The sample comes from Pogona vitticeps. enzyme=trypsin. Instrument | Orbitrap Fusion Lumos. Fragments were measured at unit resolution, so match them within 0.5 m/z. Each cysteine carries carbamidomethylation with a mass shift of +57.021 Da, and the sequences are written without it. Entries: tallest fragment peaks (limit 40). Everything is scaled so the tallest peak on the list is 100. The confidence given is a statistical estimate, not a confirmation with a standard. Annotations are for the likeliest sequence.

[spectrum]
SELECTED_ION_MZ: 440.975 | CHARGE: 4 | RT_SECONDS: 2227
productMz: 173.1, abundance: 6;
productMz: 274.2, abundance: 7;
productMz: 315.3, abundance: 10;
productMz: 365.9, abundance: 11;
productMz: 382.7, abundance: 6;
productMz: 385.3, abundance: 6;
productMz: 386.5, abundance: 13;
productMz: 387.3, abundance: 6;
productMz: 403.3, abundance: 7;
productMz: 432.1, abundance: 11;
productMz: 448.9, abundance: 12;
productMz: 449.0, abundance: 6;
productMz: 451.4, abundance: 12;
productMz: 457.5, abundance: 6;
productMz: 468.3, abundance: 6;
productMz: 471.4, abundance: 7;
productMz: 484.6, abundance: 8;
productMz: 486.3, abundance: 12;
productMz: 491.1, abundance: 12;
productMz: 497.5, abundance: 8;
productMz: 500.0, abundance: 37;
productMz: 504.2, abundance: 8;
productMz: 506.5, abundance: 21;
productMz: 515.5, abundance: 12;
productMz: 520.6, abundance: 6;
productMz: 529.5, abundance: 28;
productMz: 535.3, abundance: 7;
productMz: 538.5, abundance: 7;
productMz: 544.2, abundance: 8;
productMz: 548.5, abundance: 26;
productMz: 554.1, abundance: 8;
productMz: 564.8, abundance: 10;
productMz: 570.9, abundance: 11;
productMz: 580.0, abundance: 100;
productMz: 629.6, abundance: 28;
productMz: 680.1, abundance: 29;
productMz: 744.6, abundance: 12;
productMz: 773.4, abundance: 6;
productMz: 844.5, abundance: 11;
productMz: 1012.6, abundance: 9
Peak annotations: {"y3": 315.3, "y4": 386.5, "y5": 515.5, "y8++": 448.9, "y9++": 506.5, "y10++": 580.0, "y11++": 629.6, "y13++": 744.6, "y14+++": 535.3, "b3": 274.2, "b4": 403.3, "b5": 504.2, "y10-H2O++": 570.9, "b4-H2O": 385.3, "b5-H2O": 486.3}
Likeliest peptide: TGDETVFDRPKEAPAK
Confidence: 99%
Monoisotopic mass: 1759.8741 Da | Share of listed intensity explained: 48% | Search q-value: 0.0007 | Protein: Musculoskeletal embryonic nuclear protein 1 (LOC110080623, A0ABM5FKC3) | Species: Pogona vitticeps